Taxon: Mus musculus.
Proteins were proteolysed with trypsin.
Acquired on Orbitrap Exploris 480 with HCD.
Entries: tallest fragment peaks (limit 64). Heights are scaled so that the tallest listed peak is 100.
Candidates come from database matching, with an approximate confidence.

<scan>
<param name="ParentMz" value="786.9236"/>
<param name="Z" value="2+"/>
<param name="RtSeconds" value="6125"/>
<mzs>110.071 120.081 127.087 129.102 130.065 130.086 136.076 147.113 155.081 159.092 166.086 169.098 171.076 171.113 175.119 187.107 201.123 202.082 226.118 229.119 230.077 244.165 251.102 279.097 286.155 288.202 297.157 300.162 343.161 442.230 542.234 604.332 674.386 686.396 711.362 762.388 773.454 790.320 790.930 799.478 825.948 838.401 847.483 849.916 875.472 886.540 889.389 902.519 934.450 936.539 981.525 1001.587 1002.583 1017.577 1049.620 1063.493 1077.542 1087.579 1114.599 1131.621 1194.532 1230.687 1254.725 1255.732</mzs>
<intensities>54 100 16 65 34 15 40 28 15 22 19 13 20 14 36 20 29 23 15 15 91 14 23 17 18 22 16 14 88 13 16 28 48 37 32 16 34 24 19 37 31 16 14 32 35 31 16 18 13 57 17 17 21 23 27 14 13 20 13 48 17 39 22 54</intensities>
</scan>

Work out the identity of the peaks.
147.11: y(1) +K
674.39: y(6)
773.45: y(7) +V
886.54: y(8) +L
1017.58: y(9) +M
1131.62: y(10) +N
1230.69: y(11) +V
230.08: b(2) +ND
343.16: b(3) +I
442.23: b(4) +V
129.10: y(1)-18
130.09: y(1)-17
1114.60: y(10)-17
202.08: a(2)

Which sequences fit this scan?
NDIVNMLVGNKIDK (firm)

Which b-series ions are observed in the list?
b2, b3 and b4.

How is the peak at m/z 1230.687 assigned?
Ion: y(11). m/z: 1230.687. Corresponds to the last 11 residues (VNMLVGNKIDK), charge 1+.